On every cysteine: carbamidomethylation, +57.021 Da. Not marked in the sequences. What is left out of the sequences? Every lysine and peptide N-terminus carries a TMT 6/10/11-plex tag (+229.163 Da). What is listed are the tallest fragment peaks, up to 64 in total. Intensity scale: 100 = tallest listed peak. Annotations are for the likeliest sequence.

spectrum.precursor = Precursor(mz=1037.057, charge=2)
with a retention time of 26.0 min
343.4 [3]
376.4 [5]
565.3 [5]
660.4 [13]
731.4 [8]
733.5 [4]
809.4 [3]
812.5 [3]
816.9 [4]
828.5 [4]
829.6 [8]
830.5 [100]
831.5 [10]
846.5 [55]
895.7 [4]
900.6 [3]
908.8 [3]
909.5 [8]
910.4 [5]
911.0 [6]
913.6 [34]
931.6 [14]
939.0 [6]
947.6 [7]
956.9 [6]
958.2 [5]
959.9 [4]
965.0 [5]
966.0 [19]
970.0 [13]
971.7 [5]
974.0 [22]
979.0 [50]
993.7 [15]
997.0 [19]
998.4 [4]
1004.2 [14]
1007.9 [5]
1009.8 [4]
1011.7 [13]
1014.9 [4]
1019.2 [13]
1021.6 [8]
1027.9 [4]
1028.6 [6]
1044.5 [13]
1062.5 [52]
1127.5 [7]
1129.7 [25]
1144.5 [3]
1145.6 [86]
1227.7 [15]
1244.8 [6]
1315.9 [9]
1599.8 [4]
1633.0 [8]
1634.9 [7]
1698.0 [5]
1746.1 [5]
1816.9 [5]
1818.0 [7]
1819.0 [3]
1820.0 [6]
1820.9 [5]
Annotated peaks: 376.4 (y1), 733.5 (y2), 830.5 (y3), 1011.7 (y4), 1227.7 (y6), 343.4 (b1), 660.4 (b4), 731.4 (b5), 846.5 (b6), 947.6 (b7), 1062.5 (b8), 1698.0 (b11), 812.5 (y3-18), 913.6 (y4-98), 993.7 (y4-18), 1129.7 (y6-98), 565.3 (y6-98^2+), 1244.8 (y7-98), 1315.9 (y8-98), 1633.0 (y11-98), 816.9 (y11-98^2+), 828.5 (b6-18), 1044.5 (b8-18), 1145.6 (b9-98), 1599.8 (b11-98), 831.5 (y3 M+1)
Suggested sequence: LSTEADTDT[Phospho]PKK
Probability: 99%
Modifications: phosphorylation on T9
Calculated mass: 2072.1011 Da
Intensity explained: 61%
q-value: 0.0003
Neutral mass: 2072.099 Da
Order not fixed by the main ion series: S2-E4

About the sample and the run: Sample: Homo sapiens. The sample: strain: HEK293T; material: cells; extract: phosphopeptide enrichment (Fe-NTA); fraction: 5. The protease here was trypsin. The fragmentation method was CID, and the measurements were made on Orbitrap Fusion Lumos. Fragment tolerance: 0.5 m/z.